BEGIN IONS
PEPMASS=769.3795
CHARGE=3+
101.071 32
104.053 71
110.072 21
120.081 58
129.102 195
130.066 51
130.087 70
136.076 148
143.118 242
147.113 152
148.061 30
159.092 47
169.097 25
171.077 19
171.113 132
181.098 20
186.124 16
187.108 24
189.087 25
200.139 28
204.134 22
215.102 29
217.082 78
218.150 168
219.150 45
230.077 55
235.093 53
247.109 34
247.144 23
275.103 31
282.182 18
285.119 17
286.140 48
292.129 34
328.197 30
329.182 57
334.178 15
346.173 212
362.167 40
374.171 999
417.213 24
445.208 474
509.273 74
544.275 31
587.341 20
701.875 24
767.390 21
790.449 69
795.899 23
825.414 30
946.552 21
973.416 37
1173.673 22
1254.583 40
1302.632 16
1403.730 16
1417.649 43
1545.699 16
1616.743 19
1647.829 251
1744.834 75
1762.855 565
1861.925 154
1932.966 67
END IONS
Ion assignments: y1 147.113, y2 218.150, y4 509.273, y7 790.449, y8 946.552, y10 1173.673, y10 2+ 587.341, y12 2+ 701.875, y13 2+ 767.390, y15 1647.829, y16 1762.855, y17 1861.925, y18 1932.966, b2 275.103, b3 374.171, b4 445.208, b5 544.275, y1-H2O 129.102, y1-NH3 130.087, y2-H2O 200.139, y3-H2O 328.197, y3-NH3 329.182, y16-H2O 1744.834, a2 247.109, a3 346.173, a4 417.213, internal VA-CO 143.118, internal PA 169.097, internal VA 171.113, internal VD-CO 187.108, internal VD 215.102, internal ND 230.077, internal PAL 282.182, internal AVD 286.140, internal YQ 292.129, internal YVA 334.178, Q immonium 101.071, M immonium 104.053, Y immonium 136.076
Match: [Gln->pyro-Glu]-QYVAVDGGMNDNIRPALYQAK
Estimated probability: 0.99
Alternative assignments: none found
Formula: C101H156N28O32S | Precursor error: +0.2 ppm | Intensity explained: 85% | Bonds covered: 13 of 20 | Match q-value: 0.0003 | Protein's organism: Bacillus subtilis | Observed mass: 2305.117 Da | Order not fixed by the main ion series: Q1-Y2, N10-D11, N12-I13, P15-L17, Y18-Q19

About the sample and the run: Species of origin: Bacillus subtilis subsp. subtilis str. 168. The sample: strain: 168. Protein digestion was performed with trypsin. What were the spectra measured on? Q Exactive.